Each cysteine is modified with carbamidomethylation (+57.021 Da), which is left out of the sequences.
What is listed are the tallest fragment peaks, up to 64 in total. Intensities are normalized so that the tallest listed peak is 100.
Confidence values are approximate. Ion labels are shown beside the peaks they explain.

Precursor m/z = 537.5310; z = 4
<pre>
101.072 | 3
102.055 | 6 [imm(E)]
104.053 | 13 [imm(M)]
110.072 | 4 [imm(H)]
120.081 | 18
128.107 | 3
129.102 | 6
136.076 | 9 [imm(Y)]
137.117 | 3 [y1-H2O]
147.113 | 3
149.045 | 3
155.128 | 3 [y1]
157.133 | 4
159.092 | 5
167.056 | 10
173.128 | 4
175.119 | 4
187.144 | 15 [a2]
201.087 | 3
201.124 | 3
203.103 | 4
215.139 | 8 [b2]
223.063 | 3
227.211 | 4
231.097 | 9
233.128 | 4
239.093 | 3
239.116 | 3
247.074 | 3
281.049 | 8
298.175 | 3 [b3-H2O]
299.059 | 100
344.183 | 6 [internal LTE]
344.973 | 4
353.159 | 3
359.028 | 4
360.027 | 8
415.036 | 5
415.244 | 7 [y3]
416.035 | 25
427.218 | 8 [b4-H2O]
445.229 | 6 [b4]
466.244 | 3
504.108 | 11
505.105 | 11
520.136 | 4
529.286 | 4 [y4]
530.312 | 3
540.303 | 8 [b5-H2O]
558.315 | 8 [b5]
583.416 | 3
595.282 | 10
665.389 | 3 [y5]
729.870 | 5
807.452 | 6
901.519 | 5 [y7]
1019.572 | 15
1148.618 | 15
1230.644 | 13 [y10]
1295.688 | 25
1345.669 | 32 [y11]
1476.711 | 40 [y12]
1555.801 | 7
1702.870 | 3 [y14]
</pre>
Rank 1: TLTELIMDAEEHVK(+8)NPYK(+8)
Probability: 0.99
Alternative assignments: -
Modifications: a heavy SILAC label on K14 and a heavy SILAC label on K18 | Explained intensity: 35% | Backbone bonds with an ion: 11 of 17 | Protein: Nucleolar transcription factor 1 (UBTF, A0A8V1A889) | Precursor neutral mass: 2146.095 Da

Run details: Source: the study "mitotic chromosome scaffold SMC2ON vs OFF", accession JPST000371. This sample is of Gallus gallus origin. The study compares the protein composition of mitotic chromosome scaffolds from chicken cells with the condensin subunit SMC2 switched on or off. It uses SILAC labelling so that both conditions are mixed and quantified within the same runs. The sample: material: mitotic chromosome scaffold; silac mix: SMC2 on versus SMC2 off. Protein digestion was performed with trypsin. Measured on LTQ Orbitrap Velos.